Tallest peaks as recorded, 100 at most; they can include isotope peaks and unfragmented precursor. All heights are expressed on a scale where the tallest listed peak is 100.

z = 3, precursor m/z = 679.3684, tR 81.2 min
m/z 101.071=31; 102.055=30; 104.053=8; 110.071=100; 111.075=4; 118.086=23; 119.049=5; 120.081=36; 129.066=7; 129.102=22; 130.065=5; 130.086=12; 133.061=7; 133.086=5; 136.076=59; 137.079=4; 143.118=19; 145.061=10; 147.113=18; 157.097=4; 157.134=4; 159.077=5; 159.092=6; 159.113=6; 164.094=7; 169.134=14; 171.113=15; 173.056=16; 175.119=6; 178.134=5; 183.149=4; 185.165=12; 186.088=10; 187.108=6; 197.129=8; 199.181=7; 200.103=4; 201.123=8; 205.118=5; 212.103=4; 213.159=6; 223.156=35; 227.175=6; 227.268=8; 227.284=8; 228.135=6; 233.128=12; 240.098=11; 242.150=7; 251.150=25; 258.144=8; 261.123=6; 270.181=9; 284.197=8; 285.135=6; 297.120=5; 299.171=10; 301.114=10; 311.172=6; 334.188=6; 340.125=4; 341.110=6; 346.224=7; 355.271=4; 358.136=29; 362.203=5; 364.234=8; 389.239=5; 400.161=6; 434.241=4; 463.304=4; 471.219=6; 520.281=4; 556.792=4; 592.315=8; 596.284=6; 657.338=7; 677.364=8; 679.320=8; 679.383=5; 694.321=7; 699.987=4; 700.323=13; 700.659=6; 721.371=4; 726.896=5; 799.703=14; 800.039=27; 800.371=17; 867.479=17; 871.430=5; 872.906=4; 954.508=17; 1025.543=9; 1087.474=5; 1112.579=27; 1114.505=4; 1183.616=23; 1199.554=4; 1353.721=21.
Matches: {"[Carbamyl]-EQGLLVGLASASPLHMLEK": "very likely"}
Modifications: carbamylation on the N-terminus
Mass error: +3.0 ppm
Matched intensity: 45%
Backbone bonds with an ion: 15 of 18
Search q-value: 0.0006
Fragment ions:
* 147.113 = y1
* 389.239 = y3
* 520.281 = y4
* 657.338 = y5
* 867.479 = y7
* 434.241 = y7^2
* 954.508 = y8
* 1025.543 = y9
* 1112.579 = y10
* 556.792 = y10^2
* 1183.616 = y11
* 592.315 = y11^2
* 1353.721 = y13
* 677.364 = y13^2
* 726.896 = y14^2
* 173.056 = b1
* 301.114 = b2
* 358.136 = b3
* 471.219 = b4
* 129.102 = y1-H2O
* 130.086 = y1-NH3
* 258.144 = y2-H2O
* 340.125 = b3-H2O
* 341.110 = b3-NH3
* 145.061 = a1
* 242.150 = internal GLA
* 270.181 = internal LVG
* 284.197 = internal GLL
* 299.171 = internal QGL
* 721.371 = internal PLHMLE
* 101.071 = imm Q
* 102.055 = imm E
* 104.053 = imm M
* 110.071 = imm H
* 111.075 = imm H+i

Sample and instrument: The digest was prepared with trypsin. Fragmentation | HCD.